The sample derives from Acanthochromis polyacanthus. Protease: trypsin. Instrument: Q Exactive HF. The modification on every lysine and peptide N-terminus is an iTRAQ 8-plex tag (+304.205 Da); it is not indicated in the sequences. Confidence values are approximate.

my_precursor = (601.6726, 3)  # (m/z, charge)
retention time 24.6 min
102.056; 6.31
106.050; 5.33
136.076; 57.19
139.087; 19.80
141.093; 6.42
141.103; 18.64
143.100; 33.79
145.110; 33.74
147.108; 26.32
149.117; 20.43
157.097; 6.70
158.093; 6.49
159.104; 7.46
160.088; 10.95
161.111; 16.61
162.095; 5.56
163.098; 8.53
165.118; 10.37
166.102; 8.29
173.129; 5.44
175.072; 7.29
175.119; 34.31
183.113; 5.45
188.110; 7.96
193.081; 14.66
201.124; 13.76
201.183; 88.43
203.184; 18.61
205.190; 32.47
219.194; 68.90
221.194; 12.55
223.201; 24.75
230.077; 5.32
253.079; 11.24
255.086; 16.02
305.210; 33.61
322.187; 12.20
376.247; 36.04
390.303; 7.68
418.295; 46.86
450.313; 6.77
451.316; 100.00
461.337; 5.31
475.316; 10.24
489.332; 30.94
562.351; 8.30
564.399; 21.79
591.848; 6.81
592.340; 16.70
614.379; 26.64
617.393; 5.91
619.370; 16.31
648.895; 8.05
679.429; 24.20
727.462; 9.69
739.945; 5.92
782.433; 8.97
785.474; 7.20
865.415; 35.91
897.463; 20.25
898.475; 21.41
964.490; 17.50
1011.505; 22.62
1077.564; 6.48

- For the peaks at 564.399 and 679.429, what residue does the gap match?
  The two peaks differ by 115.030; this matches aspartate (D), residue mass 115.027.

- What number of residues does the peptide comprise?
  Number of residues: 11.

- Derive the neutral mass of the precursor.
  1801.996 Da, which is the difference m/z − 1.00728 multiplied by 3.

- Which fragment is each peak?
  {"451.32": "y1 +K", "564.40": "y2 +I", "679.43": "y3 +D", "418.30": "b1 +I", "475.32": "b2 +G", "562.35": "b3 +S", "619.37": "b4 +G", "782.43": "b5 +Y", "897.46": "b6 +D", "1011.51": "b7 +N", "390.30": "a1", "136.08": "imm Y", "305.21": "whole tag"}

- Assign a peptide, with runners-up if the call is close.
  IGSGYDNIDIK
Assignment confidence: 0.99
Not ruled out: none

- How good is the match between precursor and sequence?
  Computed m/z 601.6751, giving -4.2 ppm error.

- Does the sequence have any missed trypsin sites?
  Missed cleavages: none.

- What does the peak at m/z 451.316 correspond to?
  m/z 451.316, ion y1, the last residue (K), charge 1+.

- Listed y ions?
  y1, y2 and y3.